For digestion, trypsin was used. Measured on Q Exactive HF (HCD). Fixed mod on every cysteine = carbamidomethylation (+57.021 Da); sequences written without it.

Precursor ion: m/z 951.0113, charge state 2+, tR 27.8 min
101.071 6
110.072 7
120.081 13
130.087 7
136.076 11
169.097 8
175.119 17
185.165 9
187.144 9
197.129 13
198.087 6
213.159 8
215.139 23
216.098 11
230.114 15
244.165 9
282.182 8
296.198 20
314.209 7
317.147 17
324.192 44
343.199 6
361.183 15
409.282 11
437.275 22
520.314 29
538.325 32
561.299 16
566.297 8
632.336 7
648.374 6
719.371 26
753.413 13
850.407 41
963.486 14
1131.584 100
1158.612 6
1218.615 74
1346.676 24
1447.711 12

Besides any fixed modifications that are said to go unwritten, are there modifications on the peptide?
The answer is no.

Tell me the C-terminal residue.
R, that is, arginine.

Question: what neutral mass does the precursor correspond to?
It comes to 1900.008 Da, via (m/z − 1.00728) × 2.

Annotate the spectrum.
175.12 (y1 +R); 361.18 (y3 +GE); 561.30 (y5 +SL); 632.34 (y6 +A); 719.37 (y7 +S); 850.41 (y8 +M); 963.49 (y9 +I); 1131.58 (y11 +PA); 566.30 (y11++); 1218.62 (y12 +S); 1346.68 (y13 +Q); 1447.71 (y14 +T); 324.19 (b3-NH3); 437.28 (b4-NH3); 538.33 (b5-NH3); 753.41 (b7-NH3); 101.07 (a1); 169.10 (internal PA); 185.17 (internal IV-CO); 187.14 (internal LT-CO); 197.13 (internal LT-H2O); 198.09 (internal QS-H2O); 213.16 (internal IV); 215.14 (internal LT); 216.10 (internal QS); 230.11 (internal TQ); 282.18 (internal PAI); 296.20 (internal VLT-H2O); 314.21 (internal VLT); 317.15 (internal TQS); 343.20 (internal LTQ)

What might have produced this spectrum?
QIVLTQSPAIMSASLGER, 0.99

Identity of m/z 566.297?
You are looking at y11++ at m/z 566.297, which corresponds to the last 11 residues (PAIMSASLGER), charge 2+.

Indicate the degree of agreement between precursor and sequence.
Computed m/z 951.0117, giving -0.4 ppm error.

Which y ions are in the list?
y1, y3, y5, y6, y7, y8, y9, y11, y12, y13 and y14.